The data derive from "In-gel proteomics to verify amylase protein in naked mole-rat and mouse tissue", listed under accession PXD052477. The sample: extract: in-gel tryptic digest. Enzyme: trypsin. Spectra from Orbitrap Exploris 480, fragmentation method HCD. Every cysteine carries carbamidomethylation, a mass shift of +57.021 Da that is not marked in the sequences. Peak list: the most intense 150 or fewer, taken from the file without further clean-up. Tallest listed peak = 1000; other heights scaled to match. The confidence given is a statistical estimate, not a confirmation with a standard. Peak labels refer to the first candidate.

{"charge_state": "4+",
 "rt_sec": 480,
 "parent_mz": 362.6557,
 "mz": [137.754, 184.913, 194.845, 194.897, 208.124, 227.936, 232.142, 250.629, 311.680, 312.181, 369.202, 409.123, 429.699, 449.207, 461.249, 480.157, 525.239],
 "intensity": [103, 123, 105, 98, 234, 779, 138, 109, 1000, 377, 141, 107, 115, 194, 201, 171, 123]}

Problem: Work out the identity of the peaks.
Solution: y5 3+ at 208.124 | y2 at 232.142 | y5 2+ at 311.680 | y5 2+ isotope at 312.181 | y3 at 369.202 | b3 at 409.123 | y7 2+ at 449.207 | b4 at 480.157

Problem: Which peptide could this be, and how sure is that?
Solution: NM[Oxidation]M[Oxidation]AACDPRHGR (99%)

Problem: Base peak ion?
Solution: mz=311.680; ion=y5 2+; description=the last 5 residues (PRHGR), charge 2+

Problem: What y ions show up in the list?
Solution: y2, y3, y5 and y7.